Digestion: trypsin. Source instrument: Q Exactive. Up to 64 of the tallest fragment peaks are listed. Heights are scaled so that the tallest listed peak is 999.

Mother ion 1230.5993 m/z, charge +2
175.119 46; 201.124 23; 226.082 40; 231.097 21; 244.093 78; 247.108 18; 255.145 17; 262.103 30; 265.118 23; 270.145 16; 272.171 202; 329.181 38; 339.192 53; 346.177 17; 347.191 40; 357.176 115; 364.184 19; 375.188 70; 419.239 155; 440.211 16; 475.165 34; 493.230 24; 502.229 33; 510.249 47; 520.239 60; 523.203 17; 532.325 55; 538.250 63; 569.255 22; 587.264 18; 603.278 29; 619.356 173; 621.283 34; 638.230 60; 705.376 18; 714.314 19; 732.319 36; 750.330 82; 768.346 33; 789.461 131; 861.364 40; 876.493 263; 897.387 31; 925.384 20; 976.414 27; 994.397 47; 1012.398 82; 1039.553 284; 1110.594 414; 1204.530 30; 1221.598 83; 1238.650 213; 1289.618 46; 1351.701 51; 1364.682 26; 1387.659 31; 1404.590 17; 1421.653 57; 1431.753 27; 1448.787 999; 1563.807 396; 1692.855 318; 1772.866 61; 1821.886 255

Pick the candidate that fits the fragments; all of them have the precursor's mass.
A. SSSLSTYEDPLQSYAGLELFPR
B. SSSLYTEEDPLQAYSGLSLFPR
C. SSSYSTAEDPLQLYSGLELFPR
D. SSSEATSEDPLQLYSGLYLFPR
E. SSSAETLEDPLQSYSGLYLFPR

The answer is B. b and y ions matched to peaks: 6 for A, 20 for B, 5 for C, 5 for D and 5 for E.

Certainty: confident, 99%
Identified fragments:
y1: 175.12
internal SL: 201.12
internal TE: 231.10
b3-H2O: 244.09
internal YT-H2O: 247.11
y2-NH3: 255.15
b3: 262.10
internal YT: 265.12
y2: 272.17
internal SLY-H2O: 346.18
a4: 347.19
b4-H2O: 357.18
internal SLY: 364.18
b4: 375.19
y3: 419.24
internal TEED: 475.17
b5-H2O: 520.24
internal YTEE: 523.20
y4: 532.33
b5: 538.25
y5: 619.36
b6-H2O: 621.28
b7-H2O: 750.33
b7: 768.35
y7: 789.46
y8: 876.49
b8: 897.39
b9-H2O: 994.40
y9: 1039.55
y10: 1110.59
b11-H2O: 1204.53
parent-H2O^2: 1221.60
y11: 1238.65
b13: 1421.65
y13-NH3: 1431.75
y13: 1448.79
y14: 1563.81
y15: 1692.86
y16: 1821.89